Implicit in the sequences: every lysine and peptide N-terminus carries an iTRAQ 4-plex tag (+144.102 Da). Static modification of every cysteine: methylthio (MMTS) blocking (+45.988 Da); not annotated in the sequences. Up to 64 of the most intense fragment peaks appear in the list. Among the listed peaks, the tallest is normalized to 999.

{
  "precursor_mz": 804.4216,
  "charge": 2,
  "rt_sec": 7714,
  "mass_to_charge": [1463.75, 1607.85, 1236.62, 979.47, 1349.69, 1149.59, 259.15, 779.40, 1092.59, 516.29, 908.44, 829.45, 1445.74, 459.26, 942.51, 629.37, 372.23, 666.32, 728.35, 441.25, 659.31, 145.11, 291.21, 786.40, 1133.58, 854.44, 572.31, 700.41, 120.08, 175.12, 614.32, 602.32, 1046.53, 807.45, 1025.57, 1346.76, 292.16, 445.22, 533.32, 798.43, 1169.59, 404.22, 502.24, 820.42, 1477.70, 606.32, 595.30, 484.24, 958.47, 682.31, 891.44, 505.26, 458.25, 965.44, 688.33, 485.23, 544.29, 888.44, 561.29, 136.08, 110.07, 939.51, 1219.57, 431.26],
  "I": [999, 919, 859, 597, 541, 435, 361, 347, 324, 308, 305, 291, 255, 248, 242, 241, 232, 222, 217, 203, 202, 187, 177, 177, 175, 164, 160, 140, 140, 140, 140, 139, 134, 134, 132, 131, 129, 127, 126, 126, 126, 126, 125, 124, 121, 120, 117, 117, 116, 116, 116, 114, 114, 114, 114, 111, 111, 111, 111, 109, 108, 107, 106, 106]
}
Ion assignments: y(1) +R = 175.12, y(6) = 666.32, y(7) +I = 779.40, y(8) +E = 908.44, y(9) +A = 979.47, y(10) +L = 1092.59, y(11) +G = 1149.59, y(12) +S = 1236.62, y(13) +L = 1349.69, b(1) +N = 259.15, b(2) +L = 372.23, b(4) +SG = 516.29, b(5) +L = 629.37, b(6) +A = 700.41, b(7) +E = 829.45, y(12)-NH3 = 1219.57, precursor = 1607.85, immonium F = 120.08
Ranked matches: {"NLSGLAEIFGASER": "very strong, 99%"}
Error: -9.3 ppm
Explained intensity: 47%
Bonds covered: 9 of 13
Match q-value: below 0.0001

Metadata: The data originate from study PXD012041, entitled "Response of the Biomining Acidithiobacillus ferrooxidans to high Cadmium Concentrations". Organism(s): Acidithiobacillus ferrooxidans ATCC 53993. Experimental condition: strain: ATCC 53993; material: cells; itraq mix: control (114), adapted to 100 mM CdSO4 (115), 60 min shock in 75 mM CdSO4 (116). Protease for the digest: trypsin. These spectra were measured on TripleTOF 5600.